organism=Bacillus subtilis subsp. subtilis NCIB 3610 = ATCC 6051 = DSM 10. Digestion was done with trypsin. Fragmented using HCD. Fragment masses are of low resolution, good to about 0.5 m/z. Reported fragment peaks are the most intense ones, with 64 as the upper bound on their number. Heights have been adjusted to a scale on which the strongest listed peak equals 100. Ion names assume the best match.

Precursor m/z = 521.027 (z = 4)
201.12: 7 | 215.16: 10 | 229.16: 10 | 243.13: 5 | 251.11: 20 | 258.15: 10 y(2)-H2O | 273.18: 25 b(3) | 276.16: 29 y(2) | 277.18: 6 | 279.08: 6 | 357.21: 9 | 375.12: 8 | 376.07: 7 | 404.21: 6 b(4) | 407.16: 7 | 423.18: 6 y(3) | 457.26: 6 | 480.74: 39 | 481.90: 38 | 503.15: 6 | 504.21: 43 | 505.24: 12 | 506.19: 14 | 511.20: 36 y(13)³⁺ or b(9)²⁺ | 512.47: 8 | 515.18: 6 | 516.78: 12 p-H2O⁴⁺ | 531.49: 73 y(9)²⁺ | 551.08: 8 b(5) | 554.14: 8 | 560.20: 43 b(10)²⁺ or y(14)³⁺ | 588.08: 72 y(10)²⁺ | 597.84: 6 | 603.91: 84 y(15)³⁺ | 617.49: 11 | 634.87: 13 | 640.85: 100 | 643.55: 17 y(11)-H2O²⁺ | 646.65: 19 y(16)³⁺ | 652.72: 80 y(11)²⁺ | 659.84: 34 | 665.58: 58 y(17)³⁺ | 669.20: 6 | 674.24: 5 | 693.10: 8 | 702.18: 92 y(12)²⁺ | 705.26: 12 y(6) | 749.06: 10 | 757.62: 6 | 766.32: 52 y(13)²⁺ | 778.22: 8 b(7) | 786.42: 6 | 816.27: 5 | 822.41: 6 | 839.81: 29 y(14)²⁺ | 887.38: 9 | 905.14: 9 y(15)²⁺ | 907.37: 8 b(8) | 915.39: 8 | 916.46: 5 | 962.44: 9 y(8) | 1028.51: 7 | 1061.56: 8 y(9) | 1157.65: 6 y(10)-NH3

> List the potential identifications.
SGQMFKVEIVTRPANFEK, very high, 99%

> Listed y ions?
y2, y3, y6, y8, y9, y10, y11, y12, y13, y14, y15, y16 and y17.

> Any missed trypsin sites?
1 missed: after K6.

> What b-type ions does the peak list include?
b3, b4, b5, b7 and b8.